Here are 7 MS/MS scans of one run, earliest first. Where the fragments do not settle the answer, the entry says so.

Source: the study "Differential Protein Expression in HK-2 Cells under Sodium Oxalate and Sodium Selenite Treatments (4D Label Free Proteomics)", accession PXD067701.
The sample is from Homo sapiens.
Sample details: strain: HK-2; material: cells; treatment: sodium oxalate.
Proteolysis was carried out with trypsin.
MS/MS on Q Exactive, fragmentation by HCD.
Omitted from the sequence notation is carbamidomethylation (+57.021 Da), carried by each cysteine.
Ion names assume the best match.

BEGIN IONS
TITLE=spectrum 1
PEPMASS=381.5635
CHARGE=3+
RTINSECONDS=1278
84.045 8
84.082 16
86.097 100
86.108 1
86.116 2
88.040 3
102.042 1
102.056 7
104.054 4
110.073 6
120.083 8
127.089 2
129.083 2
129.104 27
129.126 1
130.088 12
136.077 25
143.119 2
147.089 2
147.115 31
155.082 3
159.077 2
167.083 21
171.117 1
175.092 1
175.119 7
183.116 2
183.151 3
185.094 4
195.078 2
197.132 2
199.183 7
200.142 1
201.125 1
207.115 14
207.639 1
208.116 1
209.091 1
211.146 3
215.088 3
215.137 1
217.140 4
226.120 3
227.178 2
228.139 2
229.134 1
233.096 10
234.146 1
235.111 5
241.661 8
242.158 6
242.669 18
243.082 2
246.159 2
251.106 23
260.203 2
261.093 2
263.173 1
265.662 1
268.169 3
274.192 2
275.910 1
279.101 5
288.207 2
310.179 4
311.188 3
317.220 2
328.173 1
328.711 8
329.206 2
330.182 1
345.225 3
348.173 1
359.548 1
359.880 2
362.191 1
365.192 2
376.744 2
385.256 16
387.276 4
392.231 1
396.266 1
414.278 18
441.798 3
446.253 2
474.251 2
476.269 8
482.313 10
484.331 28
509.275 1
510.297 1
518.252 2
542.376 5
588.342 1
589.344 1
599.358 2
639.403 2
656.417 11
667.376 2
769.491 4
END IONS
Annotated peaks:
m/z 84.045: Imm-E-H2O
m/z 84.082: Imm-K-NH3
m/z 86.097: Imm-L/I
m/z 102.056: a1
m/z 104.054: Imm-M
m/z 129.104: y1-H2O
m/z 130.088: y1-NH3
m/z 147.115: y1
m/z 207.639: y4++
m/z 233.096: a2
m/z 243.082: b2-H2O
m/z 260.203: y2
m/z 261.093: b2
m/z 263.173: y5-NH3++
m/z 268.169: int(PGL)
m/z 317.220: y3
m/z 328.711: y6++
m/z 376.744: y7-NH3++
m/z 385.256: y7++
m/z 396.266: y4-H2O
m/z 414.278: y4
m/z 441.798: y8++
m/z 542.376: y5
m/z 656.417: y6
m/z 769.491: y7
Likeliest peptide: EMILNKPGLK 99%
Mods: none
Monoisotopic mass: 1141.6529 Da
Residues the ladder does not order: E1-M2

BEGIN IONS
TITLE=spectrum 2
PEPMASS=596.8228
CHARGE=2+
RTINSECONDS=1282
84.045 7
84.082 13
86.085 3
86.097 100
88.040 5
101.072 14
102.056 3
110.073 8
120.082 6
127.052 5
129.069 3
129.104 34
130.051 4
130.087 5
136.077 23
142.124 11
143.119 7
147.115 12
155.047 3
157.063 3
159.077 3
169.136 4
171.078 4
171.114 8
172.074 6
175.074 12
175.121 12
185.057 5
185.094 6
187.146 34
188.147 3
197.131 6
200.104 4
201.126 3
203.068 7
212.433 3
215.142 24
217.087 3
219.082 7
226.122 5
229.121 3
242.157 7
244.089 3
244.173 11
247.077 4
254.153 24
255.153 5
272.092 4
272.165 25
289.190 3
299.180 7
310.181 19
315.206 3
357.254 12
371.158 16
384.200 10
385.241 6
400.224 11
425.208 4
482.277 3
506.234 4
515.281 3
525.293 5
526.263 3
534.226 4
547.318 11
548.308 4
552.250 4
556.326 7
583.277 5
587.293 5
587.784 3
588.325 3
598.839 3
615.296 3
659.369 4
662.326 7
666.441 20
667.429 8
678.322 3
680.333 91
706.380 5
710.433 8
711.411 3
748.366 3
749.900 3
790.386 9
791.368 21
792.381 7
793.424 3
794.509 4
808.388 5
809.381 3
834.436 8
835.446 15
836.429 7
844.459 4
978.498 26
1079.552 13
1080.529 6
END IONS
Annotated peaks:
m/z 84.045: Imm-Q-NH3
m/z 84.082: Imm-K-NH3
m/z 86.097: Imm-L/I
m/z 88.040: Imm-D
m/z 101.072: Imm-Q
m/z 129.104: y1-H2O
m/z 130.087: y1-NH3
m/z 136.077: Imm-Y
m/z 143.119: int(GL-CO)
m/z 147.115: y1
m/z 159.077: int(TG)
m/z 171.114: int(GL)
m/z 187.146: a2
m/z 197.131: b2-H2O
m/z 215.142: b2
m/z 226.122: int(QP)
m/z 244.173: a3
m/z 254.153: b3-H2O
m/z 272.165: b3
m/z 310.181: y2
m/z 371.158: int(PGTD)
m/z 400.224: int(TGLQ)
m/z 425.208: y3
m/z 526.263: y4
m/z 534.226: int(PGTDY)
m/z 583.277: y5
m/z 662.326: y6-H2O
m/z 680.333: y6
m/z 790.386: y7-H2O
m/z 791.368: y7-NH3
m/z 808.388: y7
m/z 978.498: y9
m/z 1079.552: y10
Likeliest peptide: ITGLQPGTDYK 99%
Mods: none
Monoisotopic mass: 1191.6136 Da
Residues the ladder does not order: none

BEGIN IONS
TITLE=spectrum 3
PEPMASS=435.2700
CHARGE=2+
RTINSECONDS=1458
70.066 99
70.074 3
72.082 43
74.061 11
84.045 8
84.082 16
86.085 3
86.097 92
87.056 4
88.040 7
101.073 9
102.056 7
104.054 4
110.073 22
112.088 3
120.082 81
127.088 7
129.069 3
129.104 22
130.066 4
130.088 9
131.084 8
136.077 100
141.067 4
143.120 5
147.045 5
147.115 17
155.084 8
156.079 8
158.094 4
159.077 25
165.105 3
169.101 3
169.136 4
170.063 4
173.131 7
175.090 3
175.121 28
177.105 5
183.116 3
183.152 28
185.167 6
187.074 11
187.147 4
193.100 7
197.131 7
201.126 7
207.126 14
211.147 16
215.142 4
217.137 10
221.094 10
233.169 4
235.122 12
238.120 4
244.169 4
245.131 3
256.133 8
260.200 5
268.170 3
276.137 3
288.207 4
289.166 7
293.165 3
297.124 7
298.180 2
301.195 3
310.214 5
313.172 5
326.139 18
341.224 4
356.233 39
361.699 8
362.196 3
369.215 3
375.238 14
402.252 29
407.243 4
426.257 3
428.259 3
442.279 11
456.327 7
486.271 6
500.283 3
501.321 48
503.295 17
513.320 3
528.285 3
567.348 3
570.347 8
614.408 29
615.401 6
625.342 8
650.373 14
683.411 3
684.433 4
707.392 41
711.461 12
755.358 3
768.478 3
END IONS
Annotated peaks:
m/z 70.066: Imm-P
m/z 72.082: Imm-V
m/z 74.061: a1
m/z 86.097: Imm-L/I
m/z 87.056: Imm-N
m/z 112.088: Imm-R-NH3
m/z 131.084: a2
m/z 141.067: b2-H2O
m/z 158.094: y1-NH3
m/z 159.077: b2
m/z 175.121: y1
m/z 238.120: b3-H2O
m/z 256.133: b3
m/z 268.170: int(GPL)
m/z 289.166: y2
m/z 310.214: int(PLV)
m/z 341.224: a4
m/z 356.233: y6++
m/z 369.215: b4
m/z 402.252: y3
m/z 426.257: prec-H2O++
m/z 501.321: y4
m/z 614.408: y5
m/z 711.461: y6
m/z 768.478: y7
Likeliest peptide: TGPLVLNR 99%
Mods: none
Monoisotopic mass: 868.5131 Da
Residues the ladder does not order: none

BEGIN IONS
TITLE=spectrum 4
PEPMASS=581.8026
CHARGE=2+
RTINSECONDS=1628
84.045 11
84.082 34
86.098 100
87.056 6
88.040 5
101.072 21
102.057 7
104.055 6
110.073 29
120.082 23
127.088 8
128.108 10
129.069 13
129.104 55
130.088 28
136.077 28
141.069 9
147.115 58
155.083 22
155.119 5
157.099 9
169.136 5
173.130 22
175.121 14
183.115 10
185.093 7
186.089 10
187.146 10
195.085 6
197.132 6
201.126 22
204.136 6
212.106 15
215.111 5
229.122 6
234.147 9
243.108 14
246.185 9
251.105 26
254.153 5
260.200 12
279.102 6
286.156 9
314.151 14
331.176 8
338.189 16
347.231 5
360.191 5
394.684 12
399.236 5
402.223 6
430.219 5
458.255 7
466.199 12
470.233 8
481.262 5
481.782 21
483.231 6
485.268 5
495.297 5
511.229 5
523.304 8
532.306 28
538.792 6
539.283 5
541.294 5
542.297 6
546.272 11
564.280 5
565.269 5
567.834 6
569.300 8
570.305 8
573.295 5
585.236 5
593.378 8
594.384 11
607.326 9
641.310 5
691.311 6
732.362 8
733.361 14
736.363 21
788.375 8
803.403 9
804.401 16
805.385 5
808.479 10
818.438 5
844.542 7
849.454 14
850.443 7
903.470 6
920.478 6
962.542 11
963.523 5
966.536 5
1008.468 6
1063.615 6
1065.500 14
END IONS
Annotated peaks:
m/z 84.045: Imm-E-H2O
m/z 84.082: Imm-K-NH3
m/z 86.098: Imm-L/I
m/z 101.072: a2
m/z 102.057: Imm-E
m/z 104.055: Imm-M
m/z 129.069: b2
m/z 129.104: y1-H2O
m/z 130.088: y1-NH3
m/z 147.115: y1
m/z 186.089: b3
m/z 234.147: y2
m/z 243.108: b4
m/z 286.156: a5
m/z 314.151: b5
m/z 347.231: y3
m/z 458.255: y4-H2O
m/z 546.272: y11++
m/z 573.295: prec-NH3++
m/z 607.326: y5
m/z 736.363: y6
m/z 849.454: y7
m/z 903.470: y8-NH3
m/z 920.478: y8
Likeliest peptide: AGGGAIEMELSK 99%
Mods: none
Monoisotopic mass: 1161.5700 Da
Residues the ladder does not order: M8-E9

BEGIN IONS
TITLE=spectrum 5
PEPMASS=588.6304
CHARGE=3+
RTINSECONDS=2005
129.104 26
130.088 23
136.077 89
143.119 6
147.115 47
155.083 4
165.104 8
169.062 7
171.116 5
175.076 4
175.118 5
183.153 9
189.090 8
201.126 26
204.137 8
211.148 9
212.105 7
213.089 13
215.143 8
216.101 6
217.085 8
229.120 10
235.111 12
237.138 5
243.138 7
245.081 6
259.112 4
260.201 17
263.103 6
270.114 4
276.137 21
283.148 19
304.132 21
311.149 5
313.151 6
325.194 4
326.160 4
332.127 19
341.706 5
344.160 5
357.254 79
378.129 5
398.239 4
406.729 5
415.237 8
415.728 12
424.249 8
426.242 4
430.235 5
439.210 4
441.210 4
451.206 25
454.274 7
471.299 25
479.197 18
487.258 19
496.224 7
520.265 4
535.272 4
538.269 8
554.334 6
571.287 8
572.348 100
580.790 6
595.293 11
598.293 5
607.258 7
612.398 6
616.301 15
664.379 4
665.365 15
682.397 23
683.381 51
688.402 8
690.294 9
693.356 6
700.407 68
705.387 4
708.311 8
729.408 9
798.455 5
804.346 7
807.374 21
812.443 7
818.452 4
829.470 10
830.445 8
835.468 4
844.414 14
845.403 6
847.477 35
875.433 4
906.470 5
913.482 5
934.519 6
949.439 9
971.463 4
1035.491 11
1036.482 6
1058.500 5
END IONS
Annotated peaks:
m/z 129.104: y1-H2O
m/z 130.088: y1-NH3
m/z 147.115: y1
m/z 204.137: y2
m/z 237.138: b2
m/z 430.235: y4
m/z 487.258: y5
m/z 538.269: b5
m/z 595.293: b6
m/z 598.293: y6-H2O
m/z 616.301: y6
m/z 807.374: b8
m/z 844.414: y8
m/z 1035.491: b10
Likeliest peptide: HVDVSGPDIDIEGPEGK 90%
Mods: none
Monoisotopic mass: 1762.8374 Da
Residues the ladder does not order: H1-V2, D3-S5, P7-D8, P14-E15

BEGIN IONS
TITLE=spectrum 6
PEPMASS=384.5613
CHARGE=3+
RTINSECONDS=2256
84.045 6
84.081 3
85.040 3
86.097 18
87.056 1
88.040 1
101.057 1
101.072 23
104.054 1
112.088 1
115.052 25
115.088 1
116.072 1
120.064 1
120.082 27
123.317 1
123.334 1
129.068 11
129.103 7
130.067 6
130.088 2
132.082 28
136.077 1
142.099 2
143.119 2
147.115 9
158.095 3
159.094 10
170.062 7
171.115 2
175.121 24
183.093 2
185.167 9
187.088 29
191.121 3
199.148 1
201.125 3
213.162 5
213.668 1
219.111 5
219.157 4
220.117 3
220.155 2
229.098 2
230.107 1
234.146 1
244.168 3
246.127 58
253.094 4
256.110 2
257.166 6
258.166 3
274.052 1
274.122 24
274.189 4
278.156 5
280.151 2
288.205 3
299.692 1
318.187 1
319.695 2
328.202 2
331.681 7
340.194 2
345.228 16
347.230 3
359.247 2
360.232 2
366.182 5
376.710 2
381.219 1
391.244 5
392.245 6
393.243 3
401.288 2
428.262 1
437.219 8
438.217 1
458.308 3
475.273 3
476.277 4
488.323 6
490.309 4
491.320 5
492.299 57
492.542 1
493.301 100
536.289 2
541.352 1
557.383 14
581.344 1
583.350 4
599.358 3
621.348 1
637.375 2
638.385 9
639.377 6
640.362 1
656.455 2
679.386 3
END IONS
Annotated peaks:
m/z 84.045: Imm-Q-NH3
m/z 86.097: Imm-L/I
m/z 88.040: a1
m/z 101.072: Imm-Q
m/z 112.088: Imm-R-NH3
m/z 158.095: y1-NH3
m/z 175.121: y1
m/z 219.111: b4++
m/z 253.094: b2
m/z 288.205: y2
m/z 299.692: y5-H2O++
m/z 366.182: b3
m/z 401.288: y3
m/z 437.219: b4
m/z 488.323: y4
m/z 536.289: b5
m/z 599.358: y5-NH3
Likeliest peptide: DHLAVQSLIR 90%
Mods: none
Monoisotopic mass: 1150.6459 Da
Residues the ladder does not order: D1-H2

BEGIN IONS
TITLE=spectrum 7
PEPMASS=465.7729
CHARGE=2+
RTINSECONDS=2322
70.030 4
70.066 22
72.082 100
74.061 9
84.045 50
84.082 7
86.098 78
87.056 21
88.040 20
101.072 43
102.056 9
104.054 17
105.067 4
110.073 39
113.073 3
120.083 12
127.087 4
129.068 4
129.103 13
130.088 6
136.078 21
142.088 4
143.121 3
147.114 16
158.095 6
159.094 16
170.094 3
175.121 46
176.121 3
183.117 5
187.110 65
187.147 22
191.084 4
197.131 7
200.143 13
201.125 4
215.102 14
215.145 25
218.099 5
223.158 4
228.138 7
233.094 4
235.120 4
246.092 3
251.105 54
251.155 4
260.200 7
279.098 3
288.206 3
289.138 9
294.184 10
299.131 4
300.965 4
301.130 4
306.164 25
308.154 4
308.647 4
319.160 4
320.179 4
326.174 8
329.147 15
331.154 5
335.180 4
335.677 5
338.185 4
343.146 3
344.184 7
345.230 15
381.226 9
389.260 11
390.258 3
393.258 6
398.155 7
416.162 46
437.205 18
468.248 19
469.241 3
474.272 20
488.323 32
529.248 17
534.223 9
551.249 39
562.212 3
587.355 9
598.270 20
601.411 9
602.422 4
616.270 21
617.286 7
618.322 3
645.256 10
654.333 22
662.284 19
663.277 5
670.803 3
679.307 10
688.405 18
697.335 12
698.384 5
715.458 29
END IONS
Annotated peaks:
m/z 74.061: a1
m/z 84.045: Imm-E-H2O
m/z 86.098: Imm-L/I
m/z 102.056: Imm-E
m/z 158.095: y1-NH3
m/z 175.121: y1
m/z 187.147: a2
m/z 197.131: b2-H2O
m/z 215.145: b2
m/z 288.206: y2
m/z 294.184: y5++
m/z 326.174: b3-H2O
m/z 344.184: b3
m/z 345.230: y3
m/z 474.272: y4
m/z 587.355: y5
m/z 698.384: y6-H2O
Likeliest peptide: TIEIEGLR 75%